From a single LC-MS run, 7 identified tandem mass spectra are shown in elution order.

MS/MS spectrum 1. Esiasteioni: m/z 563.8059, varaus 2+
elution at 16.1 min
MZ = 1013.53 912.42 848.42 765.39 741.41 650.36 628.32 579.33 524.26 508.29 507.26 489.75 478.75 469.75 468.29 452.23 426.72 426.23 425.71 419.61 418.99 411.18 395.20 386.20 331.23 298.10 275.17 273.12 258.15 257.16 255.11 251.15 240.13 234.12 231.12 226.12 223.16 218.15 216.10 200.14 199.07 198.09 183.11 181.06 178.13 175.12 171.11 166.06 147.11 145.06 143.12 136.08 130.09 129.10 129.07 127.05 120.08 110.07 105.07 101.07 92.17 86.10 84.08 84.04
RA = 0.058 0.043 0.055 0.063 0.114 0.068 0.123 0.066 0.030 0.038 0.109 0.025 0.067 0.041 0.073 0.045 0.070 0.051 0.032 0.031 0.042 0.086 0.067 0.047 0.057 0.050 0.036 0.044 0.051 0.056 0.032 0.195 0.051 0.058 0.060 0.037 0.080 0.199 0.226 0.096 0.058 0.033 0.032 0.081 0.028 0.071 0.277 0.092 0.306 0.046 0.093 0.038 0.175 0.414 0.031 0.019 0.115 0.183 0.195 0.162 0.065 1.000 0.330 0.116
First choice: LGSQLC(cam)HLAK, probability 0.99
Calculated mass: 1125.5965 Da | Intensity explained: 75% | Bond coverage: 9 of 9
Fragment annotation:
147.11  y1
218.15  y2
331.23  y3
468.29  y4
628.32  y5
741.41  y6
478.75  y8²⁺
1013.53  y9
507.26  y9²⁺
171.11  b2
258.15  b3
386.20  b4
129.10  y1-H2O
130.09  y1-NH3
200.14  y2-H2O
426.72  y7-NH3²⁺
469.75  y8-H2O²⁺
240.13  b3-H2O
143.12  a2
127.05  int(GS-H2O)
145.06  int(GS)
198.09  int(SQ-H2O)
216.10  int(SQ)
223.16  int(HL-CO)
251.15  int(HL)
255.11  int(GSQ-H2O)
273.12  int(GSQ)
298.10  int(C(cam)H)
411.18  int(LC(cam)H)
524.26  int(LC(cam)HL)
84.04  imm Q-NH3
84.08  imm K-NH3
86.10  imm L/I
101.07  imm Q
110.07  imm H

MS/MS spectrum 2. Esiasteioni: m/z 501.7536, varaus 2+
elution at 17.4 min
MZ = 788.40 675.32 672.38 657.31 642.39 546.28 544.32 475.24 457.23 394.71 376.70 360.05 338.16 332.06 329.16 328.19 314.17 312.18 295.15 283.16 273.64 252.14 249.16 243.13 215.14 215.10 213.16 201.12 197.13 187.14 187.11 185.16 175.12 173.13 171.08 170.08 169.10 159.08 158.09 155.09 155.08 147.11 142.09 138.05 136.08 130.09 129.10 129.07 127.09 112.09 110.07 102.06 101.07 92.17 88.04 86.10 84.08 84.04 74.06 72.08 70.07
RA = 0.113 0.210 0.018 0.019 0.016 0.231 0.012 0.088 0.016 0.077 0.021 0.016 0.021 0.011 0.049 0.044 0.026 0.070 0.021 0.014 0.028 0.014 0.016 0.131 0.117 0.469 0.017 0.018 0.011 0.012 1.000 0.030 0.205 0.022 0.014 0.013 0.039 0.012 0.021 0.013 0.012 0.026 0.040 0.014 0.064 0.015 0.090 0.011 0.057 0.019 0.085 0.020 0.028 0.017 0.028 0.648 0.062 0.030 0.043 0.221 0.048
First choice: DVLEAYHR, probability 0.99
Calculated mass: 1001.4930 Da | Intensity explained: 84% | Bond coverage: 6 of 7
Fragment annotation:
175.12  y1
312.18  y2
475.24  y3
546.28  y4
273.64  y4²⁺
675.32  y5
338.16  y5²⁺
788.40  y6
394.71  y6²⁺
215.10  b2
328.19  b3
457.23  b4
158.09  y1-NH3
295.15  y2-NH3
657.31  y5-H2O
329.16  y5-H2O²⁺
88.04  a1
187.11  a2
185.16  int(VL-CO)
213.16  int(VL)
215.14  int(LE-CO)
243.13  int(LE)
314.17  int(LEA)
72.08  imm V
84.04  imm E-H2O
86.10  imm L/I
102.06  imm E
110.07  imm H
112.09  imm R-NH3
136.08  imm Y

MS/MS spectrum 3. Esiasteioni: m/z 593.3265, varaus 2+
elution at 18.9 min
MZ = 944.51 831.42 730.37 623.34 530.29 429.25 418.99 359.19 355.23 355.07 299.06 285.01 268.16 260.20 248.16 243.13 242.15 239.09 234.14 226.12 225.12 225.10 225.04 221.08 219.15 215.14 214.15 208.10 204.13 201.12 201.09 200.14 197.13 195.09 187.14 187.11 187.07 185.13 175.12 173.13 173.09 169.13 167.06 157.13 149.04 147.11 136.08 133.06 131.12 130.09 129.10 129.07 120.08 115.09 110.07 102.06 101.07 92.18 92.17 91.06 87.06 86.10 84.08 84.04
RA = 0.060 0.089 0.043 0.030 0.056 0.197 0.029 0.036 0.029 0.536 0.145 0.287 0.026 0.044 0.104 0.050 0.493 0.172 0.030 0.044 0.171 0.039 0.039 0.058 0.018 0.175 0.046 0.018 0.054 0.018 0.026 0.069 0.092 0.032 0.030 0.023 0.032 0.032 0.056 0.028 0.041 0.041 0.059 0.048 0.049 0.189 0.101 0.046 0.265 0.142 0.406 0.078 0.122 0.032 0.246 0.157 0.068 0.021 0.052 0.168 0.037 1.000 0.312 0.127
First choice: LQITAETPQGK, probability 0.99
Calculated mass: 1184.6401 Da | Intensity explained: 50% | Bond coverage: 7 of 10
Fragment annotation:
147.11  y1
204.13  y2
429.25  y4
530.29  y5
730.37  y7
831.42  y8
944.51  y9
242.15  b2
355.23  b3
129.10  y1-H2O
130.09  y1-NH3
187.11  y2-NH3
225.12  b2-NH3
214.15  a2
84.04  imm E-H2O
84.08  imm K-NH3
86.10  imm L/I
101.07  imm Q
102.06  imm E

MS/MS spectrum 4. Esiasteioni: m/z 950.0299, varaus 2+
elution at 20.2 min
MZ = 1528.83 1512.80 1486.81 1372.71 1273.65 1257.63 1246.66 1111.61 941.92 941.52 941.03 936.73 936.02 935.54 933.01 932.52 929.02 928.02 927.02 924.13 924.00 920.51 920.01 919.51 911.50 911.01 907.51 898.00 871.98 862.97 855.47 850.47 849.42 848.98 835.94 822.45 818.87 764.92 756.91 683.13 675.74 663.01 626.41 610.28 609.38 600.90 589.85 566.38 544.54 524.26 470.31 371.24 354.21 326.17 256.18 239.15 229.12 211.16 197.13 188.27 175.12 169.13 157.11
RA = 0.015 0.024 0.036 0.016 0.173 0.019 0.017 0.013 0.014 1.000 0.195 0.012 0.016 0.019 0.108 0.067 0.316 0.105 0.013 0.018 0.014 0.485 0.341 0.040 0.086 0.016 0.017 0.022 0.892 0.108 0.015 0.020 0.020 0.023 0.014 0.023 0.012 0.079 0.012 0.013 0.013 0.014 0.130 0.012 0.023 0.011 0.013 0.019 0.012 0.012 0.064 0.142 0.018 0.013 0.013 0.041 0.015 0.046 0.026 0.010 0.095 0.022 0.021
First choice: RVGGSTYQVPVEVRPVR, probability 0.99
Calculated mass: 1898.0486 Da | Intensity explained: 59% | Bond coverage: 7 of 16
Fragment annotation:
175.12  y1
371.24  y3
626.41  y5
589.85  y10²⁺
822.45  y15²⁺
871.98  y16²⁺
256.18  b2
849.42  b8
1273.65  b12
1528.83  b14
764.92  b14²⁺
862.97  b16²⁺
157.11  y1-H2O
354.21  y3-NH3
609.38  y5-NH3
756.91  y13-NH3²⁺
239.15  b2-NH3
941.03  p-H2O²⁺
941.52  p-NH3²⁺
169.13  int(VP-CO)
197.13  int(VP)
229.12  int(VE)
326.17  int(PVE)

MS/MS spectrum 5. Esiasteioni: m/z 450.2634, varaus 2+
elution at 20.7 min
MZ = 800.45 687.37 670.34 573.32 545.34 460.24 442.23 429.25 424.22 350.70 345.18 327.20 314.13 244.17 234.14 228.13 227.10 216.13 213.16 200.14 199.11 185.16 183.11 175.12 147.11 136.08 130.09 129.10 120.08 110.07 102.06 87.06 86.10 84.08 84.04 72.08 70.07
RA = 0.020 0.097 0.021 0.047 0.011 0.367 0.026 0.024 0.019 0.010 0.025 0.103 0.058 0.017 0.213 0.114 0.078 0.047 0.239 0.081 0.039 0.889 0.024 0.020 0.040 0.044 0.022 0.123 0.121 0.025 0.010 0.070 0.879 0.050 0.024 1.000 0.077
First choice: VLNLPESK, probability 0.99
Calculated mass: 898.5124 Da | Intensity explained: 94% | Bond coverage: 6 of 7
Fragment annotation:
147.11  y1
234.14  y2
460.24  y4
573.32  y5
687.37  y6
800.45  y7
213.16  b2
327.20  b3
129.10  y1-H2O
130.09  y1-NH3
216.13  y2-H2O
345.18  y3-H2O
442.23  y4-H2O
670.34  y6-NH3
185.16  a2
199.11  int(PE-CO)
200.14  int(LN-CO)
227.10  int(PE)
228.13  int(LN)
314.13  int(PES)
70.07  imm P
72.08  imm V
84.04  imm E-H2O
84.08  imm K-NH3
86.10  imm L/I
87.06  imm N
102.06  imm E

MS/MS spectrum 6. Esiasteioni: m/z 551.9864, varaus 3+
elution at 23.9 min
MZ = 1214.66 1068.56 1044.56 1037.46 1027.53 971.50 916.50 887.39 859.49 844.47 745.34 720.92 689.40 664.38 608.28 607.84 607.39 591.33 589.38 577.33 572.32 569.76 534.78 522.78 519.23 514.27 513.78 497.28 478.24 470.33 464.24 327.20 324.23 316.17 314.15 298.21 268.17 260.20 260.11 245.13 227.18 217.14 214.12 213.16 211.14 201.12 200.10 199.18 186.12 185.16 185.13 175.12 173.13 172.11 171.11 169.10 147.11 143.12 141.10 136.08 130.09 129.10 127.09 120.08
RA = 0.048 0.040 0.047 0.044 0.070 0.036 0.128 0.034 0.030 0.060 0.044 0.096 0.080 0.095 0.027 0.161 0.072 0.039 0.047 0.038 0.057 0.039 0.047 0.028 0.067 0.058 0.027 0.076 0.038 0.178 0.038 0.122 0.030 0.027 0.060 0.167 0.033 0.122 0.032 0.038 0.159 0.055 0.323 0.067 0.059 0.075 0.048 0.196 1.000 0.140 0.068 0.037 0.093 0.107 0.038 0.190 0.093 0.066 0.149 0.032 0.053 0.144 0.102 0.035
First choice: NVLIAVQGHDHPLLK, probability 0.99
Calculated mass: 1652.9362 Da | Intensity explained: 67% | Bond coverage: 11 of 14
Fragment annotation:
147.11  y1
260.20  y2
470.33  y4
607.39  y5
859.49  y7
916.50  y8
1044.56  y9
522.78  y9²⁺
572.32  y10²⁺
1214.66  y11
607.84  y11²⁺
664.38  y12²⁺
720.92  y13²⁺
214.12  b2
327.20  b3
129.10  y1-H2O
130.09  y1-NH3
1027.53  y9-NH3
513.78  y9-H2O²⁺
514.27  y9-NH3²⁺
186.12  a2
143.12  int(AV-CO)
171.11  int(AV)
185.13  int(IA)
185.16  int(VL-CO)
199.18  int(LI-CO)
211.14  int(PL)
213.16  int(VL)
227.18  int(LI)
298.21  int(LIA)
324.23  int(PLL)

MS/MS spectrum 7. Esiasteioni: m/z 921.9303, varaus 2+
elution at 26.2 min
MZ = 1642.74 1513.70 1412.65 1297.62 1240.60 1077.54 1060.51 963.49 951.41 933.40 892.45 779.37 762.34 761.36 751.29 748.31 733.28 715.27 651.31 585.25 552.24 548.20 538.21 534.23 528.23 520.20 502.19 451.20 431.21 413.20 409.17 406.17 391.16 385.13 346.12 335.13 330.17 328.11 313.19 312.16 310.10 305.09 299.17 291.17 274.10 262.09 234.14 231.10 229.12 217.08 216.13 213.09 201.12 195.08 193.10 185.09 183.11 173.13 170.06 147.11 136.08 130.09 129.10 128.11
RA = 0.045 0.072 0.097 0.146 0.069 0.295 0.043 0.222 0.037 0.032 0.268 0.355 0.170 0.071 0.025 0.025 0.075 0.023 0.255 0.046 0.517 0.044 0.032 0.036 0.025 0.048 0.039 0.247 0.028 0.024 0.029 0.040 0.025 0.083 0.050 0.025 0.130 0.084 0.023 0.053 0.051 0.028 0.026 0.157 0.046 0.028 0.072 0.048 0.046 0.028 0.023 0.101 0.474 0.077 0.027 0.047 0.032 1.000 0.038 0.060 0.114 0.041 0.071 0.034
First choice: TVETDGYNAIQVTC(cam)GSK, probability 0.99
Calculated mass: 1841.8465 Da | Intensity explained: 89% | Bond coverage: 15 of 16
Fragment annotation:
147.11  y1
234.14  y2
291.17  y3
451.20  y4
552.24  y5
651.31  y6
779.37  y7
892.45  y8
963.49  y9
1077.54  y10
1240.60  y11
1297.62  y12
1412.65  y13
1513.70  y14
1642.74  y15
201.12  b2
330.17  b3
431.21  b4
951.41  b9
129.10  y1-H2O
130.09  y1-NH3
216.13  y2-H2O
534.23  y5-H2O
761.36  y7-H2O
762.34  y7-NH3
1060.51  y10-NH3
183.11  b2-H2O
312.16  b3-H2O
413.20  b4-H2O
528.23  b5-H2O
585.25  b6-H2O
748.31  b7-H2O
933.40  b9-H2O
173.13  a2
213.09  int(ET-H2O)
217.08  int(TD)
229.12  int(VE)
231.10  int(ET)
262.09  int(TC(cam))
274.10  int(TDG)
299.17  int(NAI)
305.09  int(C(cam)GS)
313.19  int(AIQ)
328.11  int(ETD-H2O)
335.13  int(GYN)
346.12  int(ETD)
406.17  int(GYNA)
136.08  imm Y

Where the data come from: The analysed material came from Aliivibrio salmonicida LFI1238. Enzyme: trypsin. The instrument in this experiment was Q Exactive; ions were fragmented by HCD.